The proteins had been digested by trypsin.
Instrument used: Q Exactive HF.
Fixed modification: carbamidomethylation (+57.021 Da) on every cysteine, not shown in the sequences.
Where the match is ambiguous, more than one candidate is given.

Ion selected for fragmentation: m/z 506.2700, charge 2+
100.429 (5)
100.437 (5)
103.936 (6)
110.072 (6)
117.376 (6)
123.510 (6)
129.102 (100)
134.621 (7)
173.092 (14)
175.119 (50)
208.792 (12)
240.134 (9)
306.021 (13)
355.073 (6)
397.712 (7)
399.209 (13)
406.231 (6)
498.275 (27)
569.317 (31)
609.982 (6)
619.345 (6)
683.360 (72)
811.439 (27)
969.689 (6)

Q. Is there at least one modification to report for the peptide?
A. No, none.

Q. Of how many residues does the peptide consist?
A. It contains 9 residues.

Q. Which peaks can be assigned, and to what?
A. 683.360 y6, 175.119 y1, 569.317 y5, 498.275 y4, 173.092 a2, 399.209 y3, 397.712 y7-NH3++, 406.231 y7++, 110.072 H immonium

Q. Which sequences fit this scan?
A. AEKNAVSHR [high, 99%]

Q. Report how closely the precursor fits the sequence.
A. We calculate m/z 506.2701, so the error is -0.3 ppm.